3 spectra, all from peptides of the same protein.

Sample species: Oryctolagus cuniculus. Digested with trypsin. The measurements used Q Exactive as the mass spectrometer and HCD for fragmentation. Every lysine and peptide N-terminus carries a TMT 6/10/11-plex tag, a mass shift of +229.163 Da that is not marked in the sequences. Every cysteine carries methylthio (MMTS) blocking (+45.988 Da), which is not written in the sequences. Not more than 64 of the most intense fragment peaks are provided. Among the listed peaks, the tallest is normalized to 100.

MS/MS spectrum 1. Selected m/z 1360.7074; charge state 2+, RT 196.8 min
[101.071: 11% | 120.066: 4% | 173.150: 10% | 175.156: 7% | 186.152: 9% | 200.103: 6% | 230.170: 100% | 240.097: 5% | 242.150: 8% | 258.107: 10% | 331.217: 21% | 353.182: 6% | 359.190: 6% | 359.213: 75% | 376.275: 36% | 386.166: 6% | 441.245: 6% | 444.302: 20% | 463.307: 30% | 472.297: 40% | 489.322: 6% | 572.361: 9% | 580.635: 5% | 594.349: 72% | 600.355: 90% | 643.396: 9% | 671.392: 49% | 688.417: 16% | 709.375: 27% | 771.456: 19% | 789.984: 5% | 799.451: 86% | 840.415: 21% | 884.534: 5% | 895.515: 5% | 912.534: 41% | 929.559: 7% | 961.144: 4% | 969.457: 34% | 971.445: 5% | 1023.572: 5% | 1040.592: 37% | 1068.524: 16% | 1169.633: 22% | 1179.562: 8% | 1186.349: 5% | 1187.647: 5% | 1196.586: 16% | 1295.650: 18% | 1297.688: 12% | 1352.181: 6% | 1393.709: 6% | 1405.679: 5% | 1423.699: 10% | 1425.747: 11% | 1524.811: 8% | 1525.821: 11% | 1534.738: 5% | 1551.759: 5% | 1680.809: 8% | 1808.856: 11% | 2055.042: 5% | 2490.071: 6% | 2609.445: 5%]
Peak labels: 376.28 -> y(1) +K, 463.31 -> y(2) +S, 594.35 -> y(3) +M, 709.38 -> y(4) +D, 840.42 -> y(5) +M, 969.46 -> y(6) +E, 1068.52 -> y(7) +V, 1196.59 -> y(8) +Q, 1295.65 -> y(9) +V, 1423.70 -> y(10) +Q, 1551.76 -> y(11) +Q, 1680.81 -> y(12) +E, 1808.86 -> y(13) +Q, 359.21 -> b(1) +E, 472.30 -> b(2) +L, 600.36 -> b(3) +Q, 671.39 -> b(4) +A, 799.45 -> b(5) +Q, 912.53 -> b(6) +L, 1040.59 -> b(7) +Q, 1169.63 -> b(8) +E, 1297.69 -> b(9) +Q, 1425.75 -> b(10) +Q, 1524.81 -> b(11) +V, 1179.56 -> y(8)-NH3, 1534.74 -> y(11)-NH3, 895.52 -> b(6)-NH3, 1023.57 -> b(7)-NH3, 331.22 -> a(1), 444.30 -> a(2), 572.36 -> a(3), 643.40 -> a(4), 771.46 -> a(5), 884.53 -> a(6), 1352.18 -> parent-NH3++, 200.10 -> int. QA, 240.10 -> int. QE-H2O, 242.15 -> int. LQ, 258.11 -> int. QE, 386.17 -> int. QEQ, 441.25 -> int. LQAQ, 101.07 -> immonium Q, 230.17 -> whole tag, 1525.82 -> b(11) M+1
Assignment: ELQAQLQEQQVQVEMDMSK
Confidence: secure
Could also be: none close

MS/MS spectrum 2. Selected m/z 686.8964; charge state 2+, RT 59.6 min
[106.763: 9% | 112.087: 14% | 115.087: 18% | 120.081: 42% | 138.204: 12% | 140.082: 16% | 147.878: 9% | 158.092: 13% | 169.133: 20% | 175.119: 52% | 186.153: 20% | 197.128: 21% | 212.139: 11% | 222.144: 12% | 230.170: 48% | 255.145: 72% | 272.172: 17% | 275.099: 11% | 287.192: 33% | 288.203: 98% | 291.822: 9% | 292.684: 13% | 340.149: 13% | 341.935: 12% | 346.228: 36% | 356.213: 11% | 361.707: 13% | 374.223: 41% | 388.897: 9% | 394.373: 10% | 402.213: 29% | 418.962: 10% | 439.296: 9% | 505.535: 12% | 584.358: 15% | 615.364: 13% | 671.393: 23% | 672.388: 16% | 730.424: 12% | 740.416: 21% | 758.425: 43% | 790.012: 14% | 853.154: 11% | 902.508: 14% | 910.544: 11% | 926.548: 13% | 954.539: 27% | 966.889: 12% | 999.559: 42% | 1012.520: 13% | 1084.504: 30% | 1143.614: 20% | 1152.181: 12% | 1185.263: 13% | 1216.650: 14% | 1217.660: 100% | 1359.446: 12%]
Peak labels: 175.12 -> y(1) +R, 272.17 -> y(2) +P, 615.36 -> y(5) +PVF, 902.51 -> y(8) +LSS, 999.56 -> y(9) +P, 287.19 -> b(1) +G, 374.22 -> b(2) +S, 584.36 -> b(4) +PL, 671.39 -> b(5) +S, 758.43 -> b(6) +S, 954.54 -> b(8) +PV, 158.09 -> y(1)-NH3, 255.15 -> y(2)-NH3, 402.21 -> y(3)-NH3, 356.21 -> b(2)-H2O, 740.42 -> b(6)-H2O, 346.23 -> a(2), 730.42 -> a(6), 926.55 -> a(8), 169.13 -> int. PV-CO, 197.13 -> int. PV, 112.09 -> immonium R-NH3, 120.08 -> immonium F, 230.17 -> whole tag
Assignment: GSPLSSPVFPR
Confidence: secure
Could also be: none close

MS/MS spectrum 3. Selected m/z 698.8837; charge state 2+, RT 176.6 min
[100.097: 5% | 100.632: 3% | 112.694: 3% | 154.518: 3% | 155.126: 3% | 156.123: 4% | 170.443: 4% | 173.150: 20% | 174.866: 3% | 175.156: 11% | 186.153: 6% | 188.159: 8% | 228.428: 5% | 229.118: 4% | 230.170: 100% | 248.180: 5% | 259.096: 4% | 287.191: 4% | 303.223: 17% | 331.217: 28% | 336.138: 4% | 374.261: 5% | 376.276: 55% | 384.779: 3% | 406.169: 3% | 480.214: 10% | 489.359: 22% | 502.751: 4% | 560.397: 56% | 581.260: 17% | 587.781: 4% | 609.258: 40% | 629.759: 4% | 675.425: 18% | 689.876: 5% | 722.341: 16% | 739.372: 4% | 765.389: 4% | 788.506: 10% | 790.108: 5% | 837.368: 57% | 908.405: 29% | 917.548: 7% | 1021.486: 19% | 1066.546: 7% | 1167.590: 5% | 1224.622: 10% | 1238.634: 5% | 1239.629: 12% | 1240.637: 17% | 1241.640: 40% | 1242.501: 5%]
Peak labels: 376.28 -> y(1) +K, 489.36 -> y(2) +L, 560.40 -> y(3) +A, 675.43 -> y(4) +D, 788.51 -> y(5) +I, 917.55 -> y(6) +E, 1066.55 -> y(7) +C, 331.22 -> b(1) +T, 480.21 -> b(2) +C, 609.26 -> b(3) +E, 722.34 -> b(4) +I, 837.37 -> b(5) +D, 908.41 -> b(6) +A, 1021.49 -> b(7) +L, 303.22 -> a(1), 581.26 -> a(3), 689.88 -> parent-H2O++, 229.12 -> int. ID, 230.17 -> whole tag
Assignment: TCEIDALK
Confidence: secure
Could also be: none close

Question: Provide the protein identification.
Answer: Desmin (DES, G1SEF9).

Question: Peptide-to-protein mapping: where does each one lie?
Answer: GSPLSSPVFPR (71-81), ELQAQLQEQQVQVEMDMSK (292-310), TCEIDALK (375-382).

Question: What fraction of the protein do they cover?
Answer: The sequence coverage is 38 of 513 residues, equal to 7%.